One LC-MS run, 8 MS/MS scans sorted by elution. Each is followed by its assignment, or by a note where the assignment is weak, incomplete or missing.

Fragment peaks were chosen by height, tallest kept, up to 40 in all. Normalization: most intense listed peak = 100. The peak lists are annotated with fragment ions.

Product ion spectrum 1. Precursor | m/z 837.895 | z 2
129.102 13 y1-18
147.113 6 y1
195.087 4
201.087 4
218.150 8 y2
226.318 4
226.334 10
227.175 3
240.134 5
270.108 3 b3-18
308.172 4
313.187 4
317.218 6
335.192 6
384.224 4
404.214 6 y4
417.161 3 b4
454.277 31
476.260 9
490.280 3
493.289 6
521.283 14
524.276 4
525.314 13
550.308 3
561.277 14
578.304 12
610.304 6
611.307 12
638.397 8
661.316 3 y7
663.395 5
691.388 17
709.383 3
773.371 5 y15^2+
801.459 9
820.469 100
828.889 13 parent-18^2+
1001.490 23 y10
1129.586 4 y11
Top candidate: ESAEEKPKDAADGEAK
Conf.: 99%
PTMs: none
Theoretical neutral mass: 1673.7744 Da
Bonds covered: 8 of 15
Organism: Rattus norvegicus
Neutral mass: 1673.775 Da
Stretches of unproven order: S2-E4, P7-D9, A10-D12, G13-E14

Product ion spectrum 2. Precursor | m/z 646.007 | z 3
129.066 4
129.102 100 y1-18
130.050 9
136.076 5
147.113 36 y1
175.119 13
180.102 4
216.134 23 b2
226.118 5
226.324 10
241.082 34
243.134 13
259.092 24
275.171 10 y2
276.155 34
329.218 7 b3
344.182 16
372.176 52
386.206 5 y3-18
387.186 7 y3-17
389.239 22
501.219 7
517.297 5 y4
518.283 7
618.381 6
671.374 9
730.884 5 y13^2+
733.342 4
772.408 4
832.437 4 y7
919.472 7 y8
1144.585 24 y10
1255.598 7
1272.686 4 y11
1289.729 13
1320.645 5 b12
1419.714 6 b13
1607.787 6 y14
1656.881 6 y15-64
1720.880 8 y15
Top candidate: SKLM(ox)TSKPQSSEVLEQK
Conf.: 99%
PTMs: oxidation on M4
Theoretical neutral mass: 1934.9983 Da
Bonds covered: 11 of 16
Organism: Rattus norvegicus
Neutral mass: 1934.999 Da
Stretches of unproven order: S1-K2, T5-S6, P8-Q9, S11-E12, L14-E15

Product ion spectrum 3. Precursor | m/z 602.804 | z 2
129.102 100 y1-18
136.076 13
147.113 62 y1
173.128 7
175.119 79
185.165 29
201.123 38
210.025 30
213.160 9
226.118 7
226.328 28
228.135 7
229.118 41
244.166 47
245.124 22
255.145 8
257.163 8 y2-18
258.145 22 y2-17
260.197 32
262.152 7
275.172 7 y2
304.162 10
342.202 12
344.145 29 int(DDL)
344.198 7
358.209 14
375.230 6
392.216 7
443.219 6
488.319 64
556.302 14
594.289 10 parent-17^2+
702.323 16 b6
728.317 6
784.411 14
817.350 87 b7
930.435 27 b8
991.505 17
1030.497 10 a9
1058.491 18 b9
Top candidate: LMRDADDLQK
Conf.: 90%
PTMs: none
Theoretical neutral mass: 1203.5918 Da
Bonds covered: 4 of 9
Neutral mass: 1203.593 Da
Stretches of unproven order: L1-D6

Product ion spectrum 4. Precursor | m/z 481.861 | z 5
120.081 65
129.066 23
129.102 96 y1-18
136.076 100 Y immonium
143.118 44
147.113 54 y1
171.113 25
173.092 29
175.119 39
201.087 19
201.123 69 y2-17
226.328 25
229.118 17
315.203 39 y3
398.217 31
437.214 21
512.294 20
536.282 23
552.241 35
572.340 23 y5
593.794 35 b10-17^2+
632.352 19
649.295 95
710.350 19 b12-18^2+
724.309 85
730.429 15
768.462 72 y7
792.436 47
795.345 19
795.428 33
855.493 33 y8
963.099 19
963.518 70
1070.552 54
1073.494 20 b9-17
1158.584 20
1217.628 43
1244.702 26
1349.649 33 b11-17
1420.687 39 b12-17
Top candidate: QQPHQMRPSLYALSPVKEPAK
Conf.: 90%
PTMs: none
Theoretical neutral mass: 2404.2685 Da
Bonds covered: 5 of 20
Organism: Rattus norvegicus
Neutral mass: 2404.269 Da
Stretches of unproven order: Q1-L13, P15-V16, K17-E18, P19-A20

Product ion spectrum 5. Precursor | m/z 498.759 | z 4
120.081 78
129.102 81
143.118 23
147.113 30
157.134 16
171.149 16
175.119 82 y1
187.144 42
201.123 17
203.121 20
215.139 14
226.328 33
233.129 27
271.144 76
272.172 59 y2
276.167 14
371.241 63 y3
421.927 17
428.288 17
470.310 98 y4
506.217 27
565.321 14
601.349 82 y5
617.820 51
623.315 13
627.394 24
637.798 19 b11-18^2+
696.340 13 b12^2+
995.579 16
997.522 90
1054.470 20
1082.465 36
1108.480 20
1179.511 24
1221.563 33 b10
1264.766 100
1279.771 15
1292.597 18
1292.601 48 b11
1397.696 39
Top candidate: IPHWERGEESAVMVVPR
Conf.: 90%
PTMs: none
Theoretical neutral mass: 1991.0047 Da
Bonds covered: 7 of 16
Neutral mass: 1991.007 Da
Stretches of unproven order: I1-S10

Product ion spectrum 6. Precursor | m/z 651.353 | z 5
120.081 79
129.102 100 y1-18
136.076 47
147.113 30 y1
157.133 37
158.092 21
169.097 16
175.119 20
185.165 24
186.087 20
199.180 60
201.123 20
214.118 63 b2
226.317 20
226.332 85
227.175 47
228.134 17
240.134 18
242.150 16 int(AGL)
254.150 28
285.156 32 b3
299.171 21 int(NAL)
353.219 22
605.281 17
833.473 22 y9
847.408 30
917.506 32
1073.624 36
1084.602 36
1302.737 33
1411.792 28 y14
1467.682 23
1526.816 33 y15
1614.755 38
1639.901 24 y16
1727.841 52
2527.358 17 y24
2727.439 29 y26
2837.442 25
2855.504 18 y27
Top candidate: VNALQAELTEKESSLIDLKEHASSLASAGLK
Conf.: 90%
PTMs: none
Theoretical neutral mass: 3251.7249 Da
Bonds covered: 10 of 30
Neutral mass: 3251.729 Da
Stretches of unproven order: V1-N2, A6-E7, L8-L15, L18-A22, S23-L30

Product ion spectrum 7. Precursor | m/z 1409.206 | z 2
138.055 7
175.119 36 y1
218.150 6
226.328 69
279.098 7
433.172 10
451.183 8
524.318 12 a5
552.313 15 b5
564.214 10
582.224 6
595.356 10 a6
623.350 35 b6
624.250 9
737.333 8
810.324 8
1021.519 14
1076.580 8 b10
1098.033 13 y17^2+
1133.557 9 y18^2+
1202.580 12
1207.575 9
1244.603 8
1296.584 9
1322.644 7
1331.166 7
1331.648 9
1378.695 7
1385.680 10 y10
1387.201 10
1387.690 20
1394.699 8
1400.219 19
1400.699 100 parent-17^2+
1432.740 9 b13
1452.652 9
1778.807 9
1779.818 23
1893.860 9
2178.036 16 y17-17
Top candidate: SLITHAPNLENIELYWNSYNNRR
Conf.: 60%
Neutral mass: 2816.397 Da
Likely interfering peptide: YDATMVEINPMVEDADGKVLC(cam)MDAK (2+, m/z 1408.14): y2 218.150, b2 279.098, b4 451.183, b5 582.224, y5 624.250, y6 737.333, y9 1021.519, y11 1207.575, y16 1778.807

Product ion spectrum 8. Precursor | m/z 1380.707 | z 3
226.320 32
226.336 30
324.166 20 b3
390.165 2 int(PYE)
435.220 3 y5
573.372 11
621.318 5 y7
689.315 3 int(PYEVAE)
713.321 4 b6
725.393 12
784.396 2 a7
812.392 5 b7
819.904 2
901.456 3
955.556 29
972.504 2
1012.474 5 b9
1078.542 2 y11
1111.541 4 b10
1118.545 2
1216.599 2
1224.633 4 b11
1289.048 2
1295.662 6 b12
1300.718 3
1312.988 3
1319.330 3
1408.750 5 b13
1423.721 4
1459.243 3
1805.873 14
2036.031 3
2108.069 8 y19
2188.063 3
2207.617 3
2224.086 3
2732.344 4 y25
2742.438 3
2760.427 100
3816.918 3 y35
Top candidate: SVHPYEVAEVIALPVEQGNPPYLHWVHQVTESVSGSGK
Conf.: 90%
PTMs: none
Theoretical neutral mass: 4139.0752 Da
Bonds covered: 12 of 37
Organism: Rattus norvegicus
Neutral mass: 4139.099 Da
Stretches of unproven order: S1-H3, P4-E6, A8-E9, P14-N19, P20-H27, Q28-E31, S32-V33, S34-K38

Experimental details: The sample was obtained from Rattus norvegicus. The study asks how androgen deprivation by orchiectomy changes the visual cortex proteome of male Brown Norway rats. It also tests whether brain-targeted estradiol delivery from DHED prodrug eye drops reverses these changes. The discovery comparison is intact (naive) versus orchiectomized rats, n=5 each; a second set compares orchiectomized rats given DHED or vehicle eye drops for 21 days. Visual cortex homogenized in 8 M urea, reduced, alkylated, trypsin digested, C18 cleanup; nanoLC on PepMap Neo C18 with Orbitrap Exploris 480, positive mode, DDA (90 min gradient) and DIA (60 min, variable 8 m/z windows). Conditions of this sample: strain: Brown Norway; material: visual cortex; treatment: orchiectomy. Proteins were proteolysed with trypsin. Data acquired on Orbitrap Exploris 480.